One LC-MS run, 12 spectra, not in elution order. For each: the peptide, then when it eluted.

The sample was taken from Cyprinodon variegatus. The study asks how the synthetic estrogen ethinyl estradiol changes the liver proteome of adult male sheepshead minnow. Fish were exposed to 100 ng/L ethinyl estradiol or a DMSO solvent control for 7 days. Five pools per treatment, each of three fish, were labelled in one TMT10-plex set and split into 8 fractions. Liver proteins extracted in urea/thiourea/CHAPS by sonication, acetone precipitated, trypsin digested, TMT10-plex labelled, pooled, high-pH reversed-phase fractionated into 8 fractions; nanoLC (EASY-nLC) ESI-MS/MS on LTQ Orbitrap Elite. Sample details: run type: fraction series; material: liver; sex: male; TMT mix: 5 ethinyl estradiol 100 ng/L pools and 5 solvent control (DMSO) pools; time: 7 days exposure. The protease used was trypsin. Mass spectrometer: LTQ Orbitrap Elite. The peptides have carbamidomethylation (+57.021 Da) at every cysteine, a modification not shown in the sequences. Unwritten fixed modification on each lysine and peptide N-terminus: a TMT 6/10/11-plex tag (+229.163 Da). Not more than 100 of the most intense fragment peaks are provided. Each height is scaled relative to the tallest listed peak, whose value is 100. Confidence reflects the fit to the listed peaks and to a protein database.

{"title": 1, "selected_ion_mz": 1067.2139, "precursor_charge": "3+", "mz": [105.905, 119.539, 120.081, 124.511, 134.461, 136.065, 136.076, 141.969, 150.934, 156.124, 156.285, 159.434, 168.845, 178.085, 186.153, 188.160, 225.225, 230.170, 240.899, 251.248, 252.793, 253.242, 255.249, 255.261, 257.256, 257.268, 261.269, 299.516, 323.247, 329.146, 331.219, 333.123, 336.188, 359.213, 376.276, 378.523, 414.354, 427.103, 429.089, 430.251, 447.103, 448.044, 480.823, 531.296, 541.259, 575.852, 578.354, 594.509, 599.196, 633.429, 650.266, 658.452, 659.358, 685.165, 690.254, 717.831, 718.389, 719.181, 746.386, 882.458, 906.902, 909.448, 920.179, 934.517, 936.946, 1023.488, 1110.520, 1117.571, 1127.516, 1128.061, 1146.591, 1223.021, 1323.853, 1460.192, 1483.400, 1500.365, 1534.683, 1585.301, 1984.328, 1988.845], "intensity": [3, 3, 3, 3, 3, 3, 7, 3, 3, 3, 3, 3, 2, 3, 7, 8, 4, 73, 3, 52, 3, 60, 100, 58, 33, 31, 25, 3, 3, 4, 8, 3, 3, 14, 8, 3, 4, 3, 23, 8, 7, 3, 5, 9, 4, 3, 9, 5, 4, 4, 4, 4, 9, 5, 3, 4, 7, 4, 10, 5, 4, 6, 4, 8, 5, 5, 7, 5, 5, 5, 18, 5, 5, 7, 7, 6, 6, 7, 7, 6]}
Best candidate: EATQSYNSYEFFKPDNLEAMK (99%)
Matched peaks: [(120.081, "immonium F"), (136.076, "immonium Y"), (230.170, "whole tag"), (331.219, "a1"), (359.213, "b1"), (376.276, "y1"), (430.251, "b2"), (531.296, "b3"), (578.354, "y3"), (659.358, "b4"), (718.389, "a5"), (746.386, "b5"), (909.448, "b6"), (934.517, "y6"), (1023.488, "b7"), (1110.520, "b8"), (1146.591, "y8")]
RT: 140.1 min

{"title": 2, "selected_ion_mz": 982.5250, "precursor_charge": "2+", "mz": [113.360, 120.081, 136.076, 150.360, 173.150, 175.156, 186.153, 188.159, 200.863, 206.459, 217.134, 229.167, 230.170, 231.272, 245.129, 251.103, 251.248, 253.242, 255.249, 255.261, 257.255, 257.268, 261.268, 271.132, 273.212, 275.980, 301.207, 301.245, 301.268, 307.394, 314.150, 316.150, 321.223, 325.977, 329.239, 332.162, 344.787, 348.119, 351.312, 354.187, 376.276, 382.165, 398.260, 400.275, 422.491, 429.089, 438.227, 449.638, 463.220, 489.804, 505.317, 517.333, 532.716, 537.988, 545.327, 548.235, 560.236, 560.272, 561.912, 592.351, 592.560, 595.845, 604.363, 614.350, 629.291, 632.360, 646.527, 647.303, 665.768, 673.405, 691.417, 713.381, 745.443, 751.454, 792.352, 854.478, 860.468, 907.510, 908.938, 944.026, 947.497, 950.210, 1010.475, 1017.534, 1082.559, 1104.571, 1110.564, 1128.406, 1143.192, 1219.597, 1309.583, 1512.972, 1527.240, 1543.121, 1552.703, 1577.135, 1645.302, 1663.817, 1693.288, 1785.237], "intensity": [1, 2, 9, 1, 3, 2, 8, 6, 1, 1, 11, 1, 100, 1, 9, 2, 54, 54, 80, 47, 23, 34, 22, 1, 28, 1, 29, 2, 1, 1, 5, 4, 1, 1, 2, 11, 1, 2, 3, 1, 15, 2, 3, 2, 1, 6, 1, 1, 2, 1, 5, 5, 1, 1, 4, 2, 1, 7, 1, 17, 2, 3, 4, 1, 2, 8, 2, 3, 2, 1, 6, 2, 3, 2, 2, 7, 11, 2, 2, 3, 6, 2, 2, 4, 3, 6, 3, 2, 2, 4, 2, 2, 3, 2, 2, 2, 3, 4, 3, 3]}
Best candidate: APFSLDSYYVSEK (99%)
Matched peaks: [(120.081, "immonium F"), (136.076, "immonium Y"), (230.170, "whole tag"), (273.212, "a1"), (301.207, "b1"), (314.150, "internal-PFS-H2O"), (316.150, "internal-SLD"), (332.162, "internal-PFS"), (376.276, "y1"), (398.260, "b2"), (463.220, "internal-FSLD"), (505.317, "y2"), (517.333, "a3"), (545.327, "b3"), (560.272, "internal-PFSLD"), (592.351, "y3"), (604.363, "a4"), (614.350, "b4-H2O"), (632.360, "b4"), (647.303, "internal-PFSLDS"), (673.405, "y4-H2O"), (691.417, "y4"), (745.443, "b5"), (854.478, "y5"), (860.468, "b6"), (947.497, "b7"), (1017.534, "y6"), (1104.571, "y7"), (1110.564, "b8"), (1219.597, "y8"), (1663.817, "y12")]
RT: 141.0 min

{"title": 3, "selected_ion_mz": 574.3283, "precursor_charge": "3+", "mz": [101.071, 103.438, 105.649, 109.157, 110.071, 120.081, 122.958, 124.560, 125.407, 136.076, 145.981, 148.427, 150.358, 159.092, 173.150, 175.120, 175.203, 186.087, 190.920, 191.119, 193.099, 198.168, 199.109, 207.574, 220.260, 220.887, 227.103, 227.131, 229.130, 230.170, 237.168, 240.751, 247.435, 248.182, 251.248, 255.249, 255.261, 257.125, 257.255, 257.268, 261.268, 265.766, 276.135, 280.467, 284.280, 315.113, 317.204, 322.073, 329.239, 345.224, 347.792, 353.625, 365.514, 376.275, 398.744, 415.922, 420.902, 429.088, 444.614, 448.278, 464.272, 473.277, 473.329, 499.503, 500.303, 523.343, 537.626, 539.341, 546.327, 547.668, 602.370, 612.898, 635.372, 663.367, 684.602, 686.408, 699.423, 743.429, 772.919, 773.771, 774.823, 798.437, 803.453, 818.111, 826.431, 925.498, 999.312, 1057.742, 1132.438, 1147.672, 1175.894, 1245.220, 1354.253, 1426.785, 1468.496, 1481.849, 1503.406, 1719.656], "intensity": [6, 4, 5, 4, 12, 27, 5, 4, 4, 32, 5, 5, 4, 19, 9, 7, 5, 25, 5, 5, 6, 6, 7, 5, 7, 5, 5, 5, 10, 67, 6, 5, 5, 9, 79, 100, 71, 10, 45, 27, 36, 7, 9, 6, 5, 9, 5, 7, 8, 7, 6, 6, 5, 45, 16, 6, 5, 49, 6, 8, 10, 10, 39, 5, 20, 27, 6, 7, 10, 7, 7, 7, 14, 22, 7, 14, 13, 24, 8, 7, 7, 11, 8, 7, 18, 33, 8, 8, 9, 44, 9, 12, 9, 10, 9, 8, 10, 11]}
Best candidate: VGNYYVPPEPK (99%)
Matched peaks: [(136.076, "immonium Y"), (230.170, "whole tag"), (237.168, "y2 2+"), (329.239, "b1"), (376.275, "y1"), (398.744, "y5 2+"), (448.278, "y6 2+"), (473.329, "y2"), (500.303, "b3"), (602.370, "y3"), (635.372, "a4"), (663.367, "b4"), (699.423, "y4"), (798.437, "a5"), (826.431, "b5"), (925.498, "b6")]
RT: 103.7 min

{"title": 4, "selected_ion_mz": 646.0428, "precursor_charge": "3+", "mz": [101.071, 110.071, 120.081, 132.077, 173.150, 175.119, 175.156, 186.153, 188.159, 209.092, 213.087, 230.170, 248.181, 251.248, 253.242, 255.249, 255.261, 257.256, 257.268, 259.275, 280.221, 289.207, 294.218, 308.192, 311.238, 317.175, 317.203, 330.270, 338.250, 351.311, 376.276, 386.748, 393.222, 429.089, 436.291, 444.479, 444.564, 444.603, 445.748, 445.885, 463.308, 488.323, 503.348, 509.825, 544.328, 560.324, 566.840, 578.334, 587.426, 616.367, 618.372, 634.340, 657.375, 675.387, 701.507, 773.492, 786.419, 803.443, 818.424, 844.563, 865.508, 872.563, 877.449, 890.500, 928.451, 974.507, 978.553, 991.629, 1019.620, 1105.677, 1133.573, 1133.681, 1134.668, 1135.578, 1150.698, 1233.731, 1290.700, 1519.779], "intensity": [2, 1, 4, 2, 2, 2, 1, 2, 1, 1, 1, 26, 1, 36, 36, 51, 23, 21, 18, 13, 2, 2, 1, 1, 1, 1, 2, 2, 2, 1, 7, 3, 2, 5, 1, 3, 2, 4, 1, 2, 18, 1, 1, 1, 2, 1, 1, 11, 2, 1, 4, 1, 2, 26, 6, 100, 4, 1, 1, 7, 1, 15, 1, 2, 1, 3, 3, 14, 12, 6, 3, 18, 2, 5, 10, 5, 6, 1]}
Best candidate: KADVFNQPDSK (99%)
Matched peaks: [(101.071, "immonium Q"), (120.081, "immonium F"), (230.170, "whole tag"), (294.218, "b1 2+"), (376.276, "y1"), (393.222, "y5-H2O 2+"), (463.308, "y2"), (560.324, "y3-H2O"), (578.334, "y3"), (587.426, "b1"), (657.375, "y4-H2O"), (675.387, "y4"), (773.492, "b3"), (786.419, "y5-NH3"), (803.443, "y5"), (844.563, "a4"), (872.563, "b4"), (991.629, "a5"), (1019.620, "b5"), (1105.677, "a6"), (1133.681, "b6")]
RT: 79.4 min

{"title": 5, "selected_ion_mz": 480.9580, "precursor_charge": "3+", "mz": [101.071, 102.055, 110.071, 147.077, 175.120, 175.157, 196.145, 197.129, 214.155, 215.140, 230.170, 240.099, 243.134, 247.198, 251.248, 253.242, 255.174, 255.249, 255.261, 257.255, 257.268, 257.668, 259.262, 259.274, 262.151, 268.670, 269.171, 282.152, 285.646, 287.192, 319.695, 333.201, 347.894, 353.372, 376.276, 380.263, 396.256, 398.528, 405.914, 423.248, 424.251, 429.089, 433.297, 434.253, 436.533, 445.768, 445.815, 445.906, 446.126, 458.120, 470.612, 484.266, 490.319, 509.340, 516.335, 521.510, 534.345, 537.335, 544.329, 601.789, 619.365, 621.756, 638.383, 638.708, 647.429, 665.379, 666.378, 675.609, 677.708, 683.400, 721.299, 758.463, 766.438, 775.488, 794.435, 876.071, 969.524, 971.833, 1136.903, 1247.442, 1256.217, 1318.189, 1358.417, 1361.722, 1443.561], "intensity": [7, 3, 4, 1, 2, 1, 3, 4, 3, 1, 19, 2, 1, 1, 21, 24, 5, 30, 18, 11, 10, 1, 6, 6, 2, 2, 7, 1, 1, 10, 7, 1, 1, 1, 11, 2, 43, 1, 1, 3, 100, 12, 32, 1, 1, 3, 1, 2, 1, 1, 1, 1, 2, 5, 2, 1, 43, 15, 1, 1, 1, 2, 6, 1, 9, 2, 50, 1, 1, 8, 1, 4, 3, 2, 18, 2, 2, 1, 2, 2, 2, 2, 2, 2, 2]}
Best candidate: GHLEQITGK (99%)
Matched peaks: [(101.071, "immonium Q"), (102.055, "immonium E"), (110.071, "immonium H"), (197.129, "internal-IT-H2O"), (215.140, "internal-IT"), (230.170, "whole tag"), (243.134, "internal-LE"), (269.171, "b3 2+"), (287.192, "b1"), (376.276, "y1"), (396.256, "a2"), (424.251, "b2"), (433.297, "y2"), (509.340, "a3"), (516.335, "y3-H2O"), (534.345, "y3"), (537.335, "b3"), (638.383, "a4"), (647.429, "y4"), (666.378, "b4"), (758.463, "y5-NH3"), (766.438, "a5"), (775.488, "y5"), (794.435, "b5")]
RT: 68.1 min

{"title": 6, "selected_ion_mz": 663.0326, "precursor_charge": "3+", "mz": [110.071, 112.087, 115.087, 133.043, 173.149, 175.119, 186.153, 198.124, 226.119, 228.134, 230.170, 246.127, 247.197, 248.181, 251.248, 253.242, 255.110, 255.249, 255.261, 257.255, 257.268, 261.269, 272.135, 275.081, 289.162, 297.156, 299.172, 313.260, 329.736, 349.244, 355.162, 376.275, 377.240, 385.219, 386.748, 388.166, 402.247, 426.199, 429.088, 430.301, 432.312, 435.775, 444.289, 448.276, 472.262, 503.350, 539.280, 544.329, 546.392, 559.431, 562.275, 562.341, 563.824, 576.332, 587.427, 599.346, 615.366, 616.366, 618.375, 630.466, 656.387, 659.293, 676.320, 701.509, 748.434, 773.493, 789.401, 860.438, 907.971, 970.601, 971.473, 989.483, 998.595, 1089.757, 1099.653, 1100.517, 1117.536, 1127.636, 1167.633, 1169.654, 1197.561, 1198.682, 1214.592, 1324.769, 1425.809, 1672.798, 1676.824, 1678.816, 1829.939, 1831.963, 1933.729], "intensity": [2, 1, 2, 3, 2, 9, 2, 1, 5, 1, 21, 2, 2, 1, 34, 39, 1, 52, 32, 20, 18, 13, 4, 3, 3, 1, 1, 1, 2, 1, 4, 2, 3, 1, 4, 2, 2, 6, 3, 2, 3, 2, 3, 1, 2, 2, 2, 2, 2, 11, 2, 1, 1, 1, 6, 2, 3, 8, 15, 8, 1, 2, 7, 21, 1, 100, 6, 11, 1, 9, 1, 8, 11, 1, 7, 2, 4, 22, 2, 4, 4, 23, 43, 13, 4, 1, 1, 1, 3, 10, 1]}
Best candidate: KADPQEAINCLNR (99%)
Matched peaks: [(112.087, "immonium R-NH3"), (133.043, "immonium C(cam)"), (175.119, "y1"), (198.124, "internal-PQ-CO"), (226.119, "internal-PQ"), (228.134, "internal-IN"), (230.170, "whole tag"), (272.135, "y2-NH3"), (275.081, "internal-NC"), (289.162, "y2"), (299.172, "internal-AIN"), (329.736, "b2 2+"), (355.162, "internal-PQE"), (385.219, "y3-NH3"), (388.166, "internal-INC"), (402.247, "y3"), (426.199, "internal-PQEA"), (435.775, "b4 2+"), (539.280, "internal-PQEAI"), (559.431, "a1"), (562.275, "y4"), (587.427, "b1"), (630.466, "a2"), (656.387, "b8 2+"), (659.293, "y5-NH3"), (676.320, "y5"), (773.493, "b3"), (789.401, "y6"), (860.438, "y7"), (971.473, "y8-H2O"), (989.483, "y8"), (998.595, "b5"), (1099.653, "a6"), (1100.517, "y9-NH3"), (1117.536, "y9"), (1127.636, "b6"), (1197.561, "y10-NH3"), (1198.682, "b7"), (1214.592, "y10"), (1425.809, "b9")]
RT: 83.7 min

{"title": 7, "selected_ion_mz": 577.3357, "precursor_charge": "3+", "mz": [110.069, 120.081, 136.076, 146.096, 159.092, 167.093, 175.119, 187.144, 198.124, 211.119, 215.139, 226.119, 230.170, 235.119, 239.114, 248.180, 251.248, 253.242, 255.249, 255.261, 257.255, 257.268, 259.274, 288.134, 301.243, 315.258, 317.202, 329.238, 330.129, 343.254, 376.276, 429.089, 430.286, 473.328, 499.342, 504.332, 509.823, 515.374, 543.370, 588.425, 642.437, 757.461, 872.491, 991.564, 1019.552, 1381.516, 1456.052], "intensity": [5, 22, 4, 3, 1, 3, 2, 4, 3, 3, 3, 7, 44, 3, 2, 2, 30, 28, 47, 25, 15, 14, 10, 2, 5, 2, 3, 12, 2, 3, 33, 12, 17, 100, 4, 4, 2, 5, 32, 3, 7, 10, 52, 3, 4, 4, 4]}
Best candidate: VTLVDDFTHPK (99%)
Matched peaks: [(120.081, "immonium F"), (187.144, "internal-TL-CO"), (211.119, "internal-TH-CO"), (215.139, "internal-TL"), (230.170, "whole tag"), (235.119, "internal-HP"), (239.114, "internal-TH"), (301.243, "a1"), (329.238, "b1"), (330.129, "internal-VDD"), (376.276, "y1"), (430.286, "b2"), (473.328, "y2"), (515.374, "a3"), (543.370, "b3"), (642.437, "b4"), (757.461, "b5"), (872.491, "b6"), (991.564, "a7"), (1019.552, "b7")]
RT: 114.8 min

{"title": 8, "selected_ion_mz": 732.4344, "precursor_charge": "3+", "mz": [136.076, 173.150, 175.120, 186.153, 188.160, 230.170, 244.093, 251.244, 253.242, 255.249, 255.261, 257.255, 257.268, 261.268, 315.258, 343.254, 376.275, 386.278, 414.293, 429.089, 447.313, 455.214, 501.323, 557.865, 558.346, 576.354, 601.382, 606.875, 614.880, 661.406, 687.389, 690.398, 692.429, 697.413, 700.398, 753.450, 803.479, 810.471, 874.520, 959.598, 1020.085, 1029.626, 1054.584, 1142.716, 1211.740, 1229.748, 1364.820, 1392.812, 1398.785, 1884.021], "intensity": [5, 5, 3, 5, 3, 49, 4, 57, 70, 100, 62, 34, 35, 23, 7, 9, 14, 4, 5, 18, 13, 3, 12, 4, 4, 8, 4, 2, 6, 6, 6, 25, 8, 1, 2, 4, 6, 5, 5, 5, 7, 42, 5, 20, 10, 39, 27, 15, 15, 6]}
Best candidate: LAKEEISYINEAK (99%)
Matched peaks: [(136.076, "immonium Y"), (230.170, "whole tag"), (315.258, "a1"), (343.254, "b1"), (376.275, "y1"), (386.278, "b3 2+"), (414.293, "b2"), (447.313, "y2"), (558.346, "y3-H2O"), (576.354, "y3"), (687.389, "internal-AKEE"), (690.398, "y4"), (753.450, "b9 2+"), (803.479, "y5"), (810.471, "b10 2+"), (1029.626, "b5"), (1142.716, "b6"), (1211.740, "b7-H2O"), (1229.748, "b7"), (1364.820, "a8"), (1392.812, "b8")]
RT: 110.3 min

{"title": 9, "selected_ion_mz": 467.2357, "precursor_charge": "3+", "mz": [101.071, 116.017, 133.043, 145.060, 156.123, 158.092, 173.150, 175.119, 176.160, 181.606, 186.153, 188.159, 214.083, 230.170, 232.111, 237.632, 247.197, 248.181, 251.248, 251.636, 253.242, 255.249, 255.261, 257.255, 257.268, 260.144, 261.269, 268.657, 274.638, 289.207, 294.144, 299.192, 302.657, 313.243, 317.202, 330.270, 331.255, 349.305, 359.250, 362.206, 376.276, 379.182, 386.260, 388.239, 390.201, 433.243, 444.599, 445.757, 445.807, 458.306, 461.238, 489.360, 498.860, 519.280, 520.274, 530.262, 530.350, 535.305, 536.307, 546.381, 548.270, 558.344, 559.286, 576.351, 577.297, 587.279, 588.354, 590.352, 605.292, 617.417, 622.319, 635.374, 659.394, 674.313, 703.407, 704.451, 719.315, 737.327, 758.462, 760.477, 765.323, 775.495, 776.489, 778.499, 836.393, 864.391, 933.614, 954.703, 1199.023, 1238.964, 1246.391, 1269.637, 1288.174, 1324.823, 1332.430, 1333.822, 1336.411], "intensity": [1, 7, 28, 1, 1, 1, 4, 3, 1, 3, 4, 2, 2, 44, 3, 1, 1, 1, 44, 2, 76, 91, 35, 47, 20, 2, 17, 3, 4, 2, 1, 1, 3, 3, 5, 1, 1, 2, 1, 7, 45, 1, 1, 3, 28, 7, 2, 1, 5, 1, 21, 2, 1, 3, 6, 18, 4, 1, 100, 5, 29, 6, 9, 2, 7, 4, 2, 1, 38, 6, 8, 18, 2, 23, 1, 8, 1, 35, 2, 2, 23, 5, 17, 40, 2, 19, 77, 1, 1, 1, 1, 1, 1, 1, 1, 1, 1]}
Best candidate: CASGCVCK (99%)
Matched peaks: [(133.043, "immonium C(cam)"), (230.170, "whole tag"), (260.144, "y2-NH3 2+"), (268.657, "y2 2+"), (359.250, "y1-NH3"), (362.206, "a1"), (376.276, "y1"), (390.201, "b1"), (433.243, "a2"), (461.238, "b2"), (519.280, "y2-NH3"), (520.274, "a3"), (530.262, "b3-H2O"), (536.307, "y2"), (548.270, "b3"), (577.297, "a4"), (587.279, "b4-H2O"), (605.292, "b4"), (635.374, "y3"), (737.327, "a5"), (765.323, "b5"), (836.393, "a6"), (864.391, "b6")]
RT: 52.6 min

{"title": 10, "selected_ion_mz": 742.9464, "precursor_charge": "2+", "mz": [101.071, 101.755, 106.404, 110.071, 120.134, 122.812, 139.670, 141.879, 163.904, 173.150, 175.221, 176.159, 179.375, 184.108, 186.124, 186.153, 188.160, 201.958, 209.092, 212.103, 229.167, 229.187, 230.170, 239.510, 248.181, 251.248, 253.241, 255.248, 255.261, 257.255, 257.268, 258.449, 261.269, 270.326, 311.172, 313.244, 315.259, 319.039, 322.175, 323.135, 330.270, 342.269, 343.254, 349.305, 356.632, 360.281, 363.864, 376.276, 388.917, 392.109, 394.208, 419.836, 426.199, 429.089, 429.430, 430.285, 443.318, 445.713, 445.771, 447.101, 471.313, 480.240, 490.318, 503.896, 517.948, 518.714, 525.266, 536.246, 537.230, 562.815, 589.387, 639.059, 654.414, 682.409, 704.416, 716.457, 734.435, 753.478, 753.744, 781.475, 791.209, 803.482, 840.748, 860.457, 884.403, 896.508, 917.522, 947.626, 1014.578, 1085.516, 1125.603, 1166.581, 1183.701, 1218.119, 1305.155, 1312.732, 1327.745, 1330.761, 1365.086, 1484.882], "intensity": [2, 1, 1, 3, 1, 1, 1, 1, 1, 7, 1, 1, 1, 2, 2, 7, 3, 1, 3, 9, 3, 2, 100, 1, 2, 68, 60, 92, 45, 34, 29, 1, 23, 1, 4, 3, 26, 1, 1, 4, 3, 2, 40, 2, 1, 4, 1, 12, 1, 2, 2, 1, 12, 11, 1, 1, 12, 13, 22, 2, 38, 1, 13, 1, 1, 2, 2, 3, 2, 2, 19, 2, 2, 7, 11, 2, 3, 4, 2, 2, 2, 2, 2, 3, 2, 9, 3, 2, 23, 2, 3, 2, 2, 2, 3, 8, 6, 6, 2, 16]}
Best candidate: LQPNVDVNK (99%)
Matched peaks: [(101.071, "immonium Q"), (230.170, "whole tag"), (311.172, "internal-PNV"), (315.259, "a1"), (343.254, "b1"), (376.276, "y1"), (426.199, "internal-PNVD"), (443.318, "a2"), (471.313, "b2"), (490.318, "y2"), (525.266, "internal-PNVDV"), (562.815, "y8-H2O 2+"), (589.387, "y3"), (654.414, "a4"), (682.409, "b4"), (704.416, "y4"), (734.435, "parent-NH3 2+"), (753.478, "a5"), (781.475, "b5"), (803.482, "y5"), (896.508, "b6"), (917.522, "y6"), (1014.578, "y7"), (1125.603, "y8-NH3"), (1484.882, "parent")]
RT: 89.9 min

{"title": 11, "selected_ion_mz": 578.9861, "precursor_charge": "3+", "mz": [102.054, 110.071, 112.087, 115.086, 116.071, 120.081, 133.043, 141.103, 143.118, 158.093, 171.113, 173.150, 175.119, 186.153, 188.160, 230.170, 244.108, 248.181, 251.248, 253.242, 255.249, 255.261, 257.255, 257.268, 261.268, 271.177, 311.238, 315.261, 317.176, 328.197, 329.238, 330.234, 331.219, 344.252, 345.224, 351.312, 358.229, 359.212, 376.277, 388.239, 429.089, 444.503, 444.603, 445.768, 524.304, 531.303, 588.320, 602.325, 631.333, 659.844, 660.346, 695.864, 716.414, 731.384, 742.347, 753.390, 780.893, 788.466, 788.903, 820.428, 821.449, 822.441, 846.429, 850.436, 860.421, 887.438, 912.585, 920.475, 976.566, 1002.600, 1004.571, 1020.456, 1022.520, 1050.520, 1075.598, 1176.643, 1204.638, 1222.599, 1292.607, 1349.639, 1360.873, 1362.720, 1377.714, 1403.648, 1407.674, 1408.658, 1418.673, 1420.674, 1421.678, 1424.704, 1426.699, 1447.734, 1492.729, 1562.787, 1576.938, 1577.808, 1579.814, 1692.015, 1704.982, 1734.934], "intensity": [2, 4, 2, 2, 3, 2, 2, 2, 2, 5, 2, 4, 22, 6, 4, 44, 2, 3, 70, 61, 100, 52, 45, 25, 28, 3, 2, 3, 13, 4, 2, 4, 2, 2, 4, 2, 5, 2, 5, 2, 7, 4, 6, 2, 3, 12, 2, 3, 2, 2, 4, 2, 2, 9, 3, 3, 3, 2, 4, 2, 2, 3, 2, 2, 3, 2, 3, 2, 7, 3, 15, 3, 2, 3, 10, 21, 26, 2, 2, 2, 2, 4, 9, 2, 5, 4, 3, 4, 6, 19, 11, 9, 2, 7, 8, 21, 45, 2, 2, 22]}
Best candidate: QKCEAEWGLR (99%)
Matched peaks: [(102.054, "immonium E"), (112.087, "immonium R-NH3"), (133.043, "immonium C(cam)"), (158.093, "y1-NH3"), (175.119, "y1"), (230.170, "whole tag"), (271.177, "y2-NH3"), (328.197, "y3-NH3"), (330.234, "a1"), (345.224, "y3"), (358.229, "b1"), (531.303, "y4"), (660.346, "y5"), (695.864, "b7 2+"), (731.384, "y6"), (860.421, "y7"), (1020.456, "y8"), (1075.598, "b5"), (1176.643, "a6"), (1204.638, "b6"), (1377.714, "y9"), (1447.734, "b8"), (1734.934, "parent")]
RT: 76.3 min

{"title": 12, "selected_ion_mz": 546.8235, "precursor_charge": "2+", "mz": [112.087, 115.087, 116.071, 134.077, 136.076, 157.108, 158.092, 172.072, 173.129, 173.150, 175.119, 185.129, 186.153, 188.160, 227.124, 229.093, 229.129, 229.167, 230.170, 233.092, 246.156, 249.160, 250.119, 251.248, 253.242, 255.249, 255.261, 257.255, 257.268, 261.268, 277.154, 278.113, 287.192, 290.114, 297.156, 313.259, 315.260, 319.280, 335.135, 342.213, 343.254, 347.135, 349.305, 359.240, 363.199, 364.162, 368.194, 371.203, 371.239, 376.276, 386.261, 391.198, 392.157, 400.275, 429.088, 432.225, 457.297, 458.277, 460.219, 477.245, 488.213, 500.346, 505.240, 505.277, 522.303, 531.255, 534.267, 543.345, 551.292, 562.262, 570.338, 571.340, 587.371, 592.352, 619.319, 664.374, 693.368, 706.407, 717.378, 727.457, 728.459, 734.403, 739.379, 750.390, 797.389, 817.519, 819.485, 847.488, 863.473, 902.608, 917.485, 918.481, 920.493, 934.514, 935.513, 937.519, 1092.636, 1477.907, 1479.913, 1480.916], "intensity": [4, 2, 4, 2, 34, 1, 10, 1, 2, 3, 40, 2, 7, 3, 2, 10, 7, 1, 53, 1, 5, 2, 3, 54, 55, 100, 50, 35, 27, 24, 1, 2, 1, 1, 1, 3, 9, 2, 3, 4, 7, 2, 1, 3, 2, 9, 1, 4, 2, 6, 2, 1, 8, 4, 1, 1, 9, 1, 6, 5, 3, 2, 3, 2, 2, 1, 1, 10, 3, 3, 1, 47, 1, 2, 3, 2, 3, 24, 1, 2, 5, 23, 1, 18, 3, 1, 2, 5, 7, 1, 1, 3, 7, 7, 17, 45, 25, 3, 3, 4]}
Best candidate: IGGNYLAR (99%)
Matched peaks: [(112.087, "immonium R-NH3"), (136.076, "immonium Y"), (157.108, "y1-H2O"), (158.092, "y1-NH3"), (175.119, "y1"), (229.093, "internal-GGN"), (229.129, "y2-NH3"), (230.170, "whole tag"), (246.156, "y2"), (315.260, "a1"), (335.135, "internal-GNY"), (342.213, "y3-NH3"), (343.254, "b1"), (359.240, "y3"), (391.198, "internal-NYL"), (392.157, "internal-GGNY"), (400.275, "b2"), (457.297, "b3"), (505.277, "y4-NH3"), (522.303, "y4"), (543.345, "a4"), (571.340, "b4"), (619.319, "y5-NH3"), (693.368, "y6"), (706.407, "a5"), (717.378, "b5-NH3"), (734.403, "b5"), (750.390, "y7"), (847.488, "b6"), (1092.636, "parent")]
RT: 82.7 min